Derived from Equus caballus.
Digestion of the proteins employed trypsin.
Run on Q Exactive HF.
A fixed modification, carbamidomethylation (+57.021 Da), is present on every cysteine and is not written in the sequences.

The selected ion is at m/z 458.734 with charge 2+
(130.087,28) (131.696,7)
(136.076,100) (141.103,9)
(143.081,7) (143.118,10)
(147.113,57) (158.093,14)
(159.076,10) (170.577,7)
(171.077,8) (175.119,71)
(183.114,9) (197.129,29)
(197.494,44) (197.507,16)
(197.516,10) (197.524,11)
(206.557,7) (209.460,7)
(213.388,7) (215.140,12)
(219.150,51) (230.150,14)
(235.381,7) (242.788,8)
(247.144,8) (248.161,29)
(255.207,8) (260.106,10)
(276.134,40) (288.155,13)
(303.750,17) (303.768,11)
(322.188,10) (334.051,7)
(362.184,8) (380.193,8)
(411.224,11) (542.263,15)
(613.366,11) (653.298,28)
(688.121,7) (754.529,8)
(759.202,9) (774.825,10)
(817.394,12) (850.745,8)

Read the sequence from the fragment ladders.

For precursor m/z 458.734 and charge 2+: neutral mass 915.453 Da.

y ions read from the C-terminal end; the starting point is water plus a proton (19.018):
y1 147.113: +128.095 = K
y2 248.161: +101.048 = T
y3 411.224: +163.063 = Y
y4 542.263: +131.039 = M
y6 817.394: +275.131 = a gap that fits F + Q, or K + M(+15.99) (order open)
MH+ minus the last y ion: 99.07 = V

Partial sequence: V(275.131 Da)MYTK.

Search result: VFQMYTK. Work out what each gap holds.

275.131 Da is FQ, whose residues add up to 275.127.
Whole peptide: calculated 915.452 Da, measured 915.453.

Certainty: 99%
Matched peaks: y1 +K = 147.113; y2 +T = 248.161; y3 +Y = 411.224; y4 +M = 542.263; y6 +FQ = 817.394; b2 +VF = 247.144; y1-NH3 = 130.087; y2-H2O = 230.150; y5-NH3 = 653.298; a2 = 219.150; internal QM = 260.106; internal FQ = 276.134; imm(Y) = 136.076